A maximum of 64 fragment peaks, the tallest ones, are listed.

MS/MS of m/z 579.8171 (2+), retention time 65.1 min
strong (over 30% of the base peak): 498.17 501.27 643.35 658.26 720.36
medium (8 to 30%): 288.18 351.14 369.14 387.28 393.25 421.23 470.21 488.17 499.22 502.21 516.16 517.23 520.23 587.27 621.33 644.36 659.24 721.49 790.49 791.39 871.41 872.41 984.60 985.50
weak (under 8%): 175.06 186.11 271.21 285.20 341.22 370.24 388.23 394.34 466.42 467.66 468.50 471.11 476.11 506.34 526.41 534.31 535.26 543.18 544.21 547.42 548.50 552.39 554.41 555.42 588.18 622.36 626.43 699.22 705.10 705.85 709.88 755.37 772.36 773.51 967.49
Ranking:
1. [Gln->pyro-Glu]-QIGSFAANVIR [99%]
PTMs: cyclisation to pyroglutamate on the N-terminus
Formula: C52H83N15O15
Monoisotopic mass: 1157.6193 Da
Precursor mass error: +0.3 ppm
Intensity explained: 69%
Bonds covered: 7 of 10
Protein match: Band 7 domain-containing protein (TCDM_03041, V5BQ22)
Precursor neutral mass: 1157.620 Da
Ions assigned: y6 at 643.35, b5-H2O at 498.17, y4 at 501.27, b7 at 658.26, y7 at 790.49, y2 at 288.18, b5 at 516.16, b10 at 984.60, b4-H2O at 351.14, b9 at 871.41, y6 iso1 at 644.36, b6 at 587.27, y3 at 387.28, b4 at 369.14, b9 iso1 at 872.41, y4 iso1 at 502.21, b10 iso1 at 985.50, y7 iso1 at 791.39, b5 iso1 at 517.23, b7 iso1 at 659.24, y1 at 175.06, y6-NH3 at 626.43, a4 at 341.22, b6 iso1 at 588.18, b8 at 772.36, b8-NH3 at 755.37, b10-NH3 at 967.49, y2-NH3 at 271.21, y3 iso1 at 388.23

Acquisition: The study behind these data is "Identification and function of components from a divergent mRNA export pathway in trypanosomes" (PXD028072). Sample organism: Trypanosoma cruzi Dm28c. The sample: strain: Dm28c; genotype: wild type. Cleavage enzyme: trypsin. Recorded on LTQ Orbitrap XL ETD. Fragment m/z values are accurate only to about 0.5.